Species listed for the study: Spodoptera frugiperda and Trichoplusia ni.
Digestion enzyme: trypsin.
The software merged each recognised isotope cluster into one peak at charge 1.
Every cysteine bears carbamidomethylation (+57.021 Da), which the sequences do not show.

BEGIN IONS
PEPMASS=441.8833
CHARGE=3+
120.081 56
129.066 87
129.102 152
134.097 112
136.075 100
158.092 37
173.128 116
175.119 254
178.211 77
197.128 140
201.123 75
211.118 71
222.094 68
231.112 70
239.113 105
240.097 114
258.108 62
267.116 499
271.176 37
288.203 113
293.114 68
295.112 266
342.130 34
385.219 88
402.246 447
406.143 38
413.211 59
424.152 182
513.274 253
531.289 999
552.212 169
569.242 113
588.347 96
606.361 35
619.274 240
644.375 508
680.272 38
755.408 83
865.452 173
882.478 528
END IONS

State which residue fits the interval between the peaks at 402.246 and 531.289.
The gap equals 129.043 and corresponds to glutamate (E), which has a residue mass of 129.043.

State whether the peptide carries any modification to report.
None.

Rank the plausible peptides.
1. MYEQQLENLR: 0.99

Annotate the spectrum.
{"175.12": "y1", "288.20": "y2", "402.25": "y3", "531.29": "y4", "644.38": "y5", "295.11": "b2", "424.15": "b3", "552.21": "b4", "680.27": "b5", "158.09": "y1-NH3", "271.18": "y2-NH3", "385.22": "y3-NH3", "513.27": "y4-H2O", "755.41": "y6-NH3", "882.48": "y7-H2O", "406.14": "b3-H2O", "267.12": "a2", "240.10": "internal-EQ-H2O", "258.11": "internal-EQ", "293.11": "internal-YE", "136.08": "Imm-Y"}